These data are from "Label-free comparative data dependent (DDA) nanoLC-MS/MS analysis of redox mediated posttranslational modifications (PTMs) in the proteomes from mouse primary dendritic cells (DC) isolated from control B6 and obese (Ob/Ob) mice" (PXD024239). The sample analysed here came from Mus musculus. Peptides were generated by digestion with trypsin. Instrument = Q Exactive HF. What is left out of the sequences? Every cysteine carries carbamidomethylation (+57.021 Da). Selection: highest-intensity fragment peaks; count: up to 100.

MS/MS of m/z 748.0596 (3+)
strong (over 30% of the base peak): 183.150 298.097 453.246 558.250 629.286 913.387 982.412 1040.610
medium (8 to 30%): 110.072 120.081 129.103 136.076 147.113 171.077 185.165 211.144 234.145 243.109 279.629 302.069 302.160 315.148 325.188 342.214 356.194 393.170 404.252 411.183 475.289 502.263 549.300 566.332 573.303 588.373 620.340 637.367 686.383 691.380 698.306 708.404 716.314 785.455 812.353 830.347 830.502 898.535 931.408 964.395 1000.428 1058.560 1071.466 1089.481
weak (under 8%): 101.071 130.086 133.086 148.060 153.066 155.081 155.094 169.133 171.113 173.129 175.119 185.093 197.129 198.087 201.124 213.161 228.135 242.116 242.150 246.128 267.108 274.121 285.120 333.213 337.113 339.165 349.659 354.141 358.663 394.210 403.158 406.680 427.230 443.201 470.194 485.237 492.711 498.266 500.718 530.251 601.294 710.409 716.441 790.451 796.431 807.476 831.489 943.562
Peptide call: HCIFASNTSALPINQIAAVSK
Assignment confidence: confident
Lower-ranked matches: none in contention
Molecular formula: C98H160N28O30S
Cleavages seen: 15 of 20
Protein: Trifunctional enzyme subunit alpha, mitochondrial (Hadha, Q8BMS1)
Location: 469-489
Precursor neutral mass: 2241.157 Da
Specificity: one end was not made by the enzyme
Annotation: Q immonium (101.07) | H immonium (110.07) | F immonium (120.08) | y1-H2O (129.10) | y1-NH3 (130.09) | y1 (147.11) | int(AV) (171.11) | int(LP-CO) (183.15) | int(LP) (211.14) | int(IN) (228.14) | y2 (234.15) | int(QI) (242.15) | int(NQ) (243.11) | int(CI-CO) (246.13) | int(CI) (274.12) | b4 2+ (279.63) | b2 (298.10) | b5 2+ (315.15) | int(PIN) (325.19) | y3 (333.21) | b6-H2O 2+ (349.66) | int(INQ) (356.19) | b6 2+ (358.66) | b3-H2O (393.17) | y4 (404.25) | b7-H2O 2+ (406.68) | b3 (411.18) | int(NQIA) (427.23) | int(PINQ) (453.25) | y5 (475.29) | b9-H2O 2+ (500.72) | b4 (558.25) | int(PINQI) (566.33) | y6 (588.37) | a5 (601.29) | b5 (629.29) | int(PINQIA) (637.37) | b6-H2O (698.31) | b6 (716.31) | b7-H2O (812.35) | b8 (931.41) | y9 (943.56) | b9-H2O (1000.43) | y10 (1040.61) | b10-H2O (1071.47) | b10 (1089.48)